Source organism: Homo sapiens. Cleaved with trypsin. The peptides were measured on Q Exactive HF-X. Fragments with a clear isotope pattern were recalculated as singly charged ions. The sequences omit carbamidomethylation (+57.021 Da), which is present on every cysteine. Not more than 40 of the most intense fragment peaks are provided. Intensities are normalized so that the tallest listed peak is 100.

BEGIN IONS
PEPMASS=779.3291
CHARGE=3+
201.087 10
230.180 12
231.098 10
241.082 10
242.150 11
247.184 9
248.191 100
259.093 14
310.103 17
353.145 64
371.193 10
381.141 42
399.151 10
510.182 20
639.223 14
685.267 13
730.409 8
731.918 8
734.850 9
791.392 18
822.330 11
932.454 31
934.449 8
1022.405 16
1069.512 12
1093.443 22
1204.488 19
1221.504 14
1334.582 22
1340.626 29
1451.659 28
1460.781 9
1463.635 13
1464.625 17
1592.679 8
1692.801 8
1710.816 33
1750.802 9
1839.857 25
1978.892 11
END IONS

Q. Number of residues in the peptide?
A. Number of residues: 20.

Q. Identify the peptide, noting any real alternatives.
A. EES[Phospho]AEELQAAEHPDEVEDPK[Label:2H(4)]
Reliability: 0.99

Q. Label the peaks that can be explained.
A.
- internal AE, 201.087
- y2-H2O, 230.180
- a2, 231.098
- b2-H2O, 241.082
- internal LQ, 242.150
- y2, 248.191
- b2, 259.093
- internal ELQ, 371.193
- b4-H3PO4, 399.151
- internal PDEVED, 685.267
- y13++, 734.850
- y14++, 791.392
- y8, 932.454
- y9, 1069.512
- y12, 1340.626
- y13-NH3, 1451.659
- y15-H2O, 1692.801
- y15, 1710.816
- y16, 1839.857